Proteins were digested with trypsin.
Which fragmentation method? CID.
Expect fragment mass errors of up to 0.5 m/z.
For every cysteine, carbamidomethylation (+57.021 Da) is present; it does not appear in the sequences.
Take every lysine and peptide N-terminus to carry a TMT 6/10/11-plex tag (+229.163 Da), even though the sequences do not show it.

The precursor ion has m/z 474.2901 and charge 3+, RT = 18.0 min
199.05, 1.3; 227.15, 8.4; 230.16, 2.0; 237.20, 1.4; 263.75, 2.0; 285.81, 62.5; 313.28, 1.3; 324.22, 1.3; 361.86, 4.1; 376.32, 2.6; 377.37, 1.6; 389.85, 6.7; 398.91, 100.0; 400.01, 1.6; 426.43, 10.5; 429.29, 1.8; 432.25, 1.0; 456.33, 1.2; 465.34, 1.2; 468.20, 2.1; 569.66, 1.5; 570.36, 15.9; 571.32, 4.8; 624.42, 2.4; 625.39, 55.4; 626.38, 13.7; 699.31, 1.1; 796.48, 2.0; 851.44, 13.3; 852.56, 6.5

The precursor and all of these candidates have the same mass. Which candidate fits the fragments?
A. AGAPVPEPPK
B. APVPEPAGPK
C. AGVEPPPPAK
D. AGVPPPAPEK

A = AGAPVPEPPK. Matched ions (b and y): 10 for A, 2 for B, 1 for C and 1 for D.

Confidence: very strong, 99%
Peak assignments: y5++ (398.91) | y3++ (285.81) | b5+ (625.39) | y3+ (570.36) | b5+ isotope (626.38) | b7+ (851.44) | b7++ (426.43) | y5-H2O++ (389.85) | b7+ isotope (852.56) | y3+ isotope (571.32) | b6++ (361.86) | y1+ (376.32) | parent-H2O+++ (468.20) | b4++ (263.75) | y5+ (796.48) | b3+ (429.29)